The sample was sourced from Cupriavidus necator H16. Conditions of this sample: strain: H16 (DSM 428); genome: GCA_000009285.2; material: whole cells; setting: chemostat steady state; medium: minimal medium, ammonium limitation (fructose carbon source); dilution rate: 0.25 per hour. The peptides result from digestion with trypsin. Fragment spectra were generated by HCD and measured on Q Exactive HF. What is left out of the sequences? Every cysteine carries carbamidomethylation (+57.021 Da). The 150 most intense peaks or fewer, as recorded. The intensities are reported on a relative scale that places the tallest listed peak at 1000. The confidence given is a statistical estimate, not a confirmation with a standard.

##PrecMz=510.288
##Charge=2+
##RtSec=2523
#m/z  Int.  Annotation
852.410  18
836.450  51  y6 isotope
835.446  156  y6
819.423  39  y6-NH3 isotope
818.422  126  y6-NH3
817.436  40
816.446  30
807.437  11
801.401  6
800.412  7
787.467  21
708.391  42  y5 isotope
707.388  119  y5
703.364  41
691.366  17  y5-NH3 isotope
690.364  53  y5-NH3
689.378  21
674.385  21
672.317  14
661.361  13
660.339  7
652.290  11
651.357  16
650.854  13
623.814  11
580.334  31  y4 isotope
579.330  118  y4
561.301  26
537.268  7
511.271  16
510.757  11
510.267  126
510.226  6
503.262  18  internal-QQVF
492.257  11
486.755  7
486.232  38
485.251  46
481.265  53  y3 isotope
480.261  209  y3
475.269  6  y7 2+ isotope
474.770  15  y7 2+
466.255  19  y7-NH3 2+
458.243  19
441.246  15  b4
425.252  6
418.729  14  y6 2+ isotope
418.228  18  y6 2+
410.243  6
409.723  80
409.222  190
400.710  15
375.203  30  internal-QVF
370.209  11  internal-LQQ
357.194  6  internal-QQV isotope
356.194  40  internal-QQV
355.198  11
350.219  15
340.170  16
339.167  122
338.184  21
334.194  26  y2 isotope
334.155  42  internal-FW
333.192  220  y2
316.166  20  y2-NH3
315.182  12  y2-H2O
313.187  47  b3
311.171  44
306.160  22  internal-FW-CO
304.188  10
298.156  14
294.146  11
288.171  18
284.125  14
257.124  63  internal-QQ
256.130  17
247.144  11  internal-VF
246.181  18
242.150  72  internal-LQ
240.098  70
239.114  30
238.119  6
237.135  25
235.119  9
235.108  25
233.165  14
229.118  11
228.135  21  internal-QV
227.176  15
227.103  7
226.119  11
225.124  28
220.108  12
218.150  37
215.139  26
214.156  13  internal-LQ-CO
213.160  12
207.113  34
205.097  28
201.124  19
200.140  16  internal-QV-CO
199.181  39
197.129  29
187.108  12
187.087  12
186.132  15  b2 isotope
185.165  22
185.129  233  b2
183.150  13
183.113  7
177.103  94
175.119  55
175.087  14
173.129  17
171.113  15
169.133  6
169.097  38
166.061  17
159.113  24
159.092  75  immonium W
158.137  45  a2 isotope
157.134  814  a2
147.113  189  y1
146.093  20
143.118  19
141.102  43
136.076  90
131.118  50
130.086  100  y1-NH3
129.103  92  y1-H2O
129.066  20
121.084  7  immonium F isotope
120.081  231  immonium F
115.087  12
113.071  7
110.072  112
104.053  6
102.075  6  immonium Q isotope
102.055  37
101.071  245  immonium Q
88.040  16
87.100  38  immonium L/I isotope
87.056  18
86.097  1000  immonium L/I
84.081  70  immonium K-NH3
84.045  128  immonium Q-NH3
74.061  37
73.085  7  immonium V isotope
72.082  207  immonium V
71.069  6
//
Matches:
* ALQQVFWK	0.99
Mods: none; Theoretical neutral mass: 1018.5600 Da; Explained intensity: 67%; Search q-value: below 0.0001; Source protein: Asparaginase (ansA, Q0KAG0); Position in protein: 366-373; Precursor neutral mass: 1018.561 Da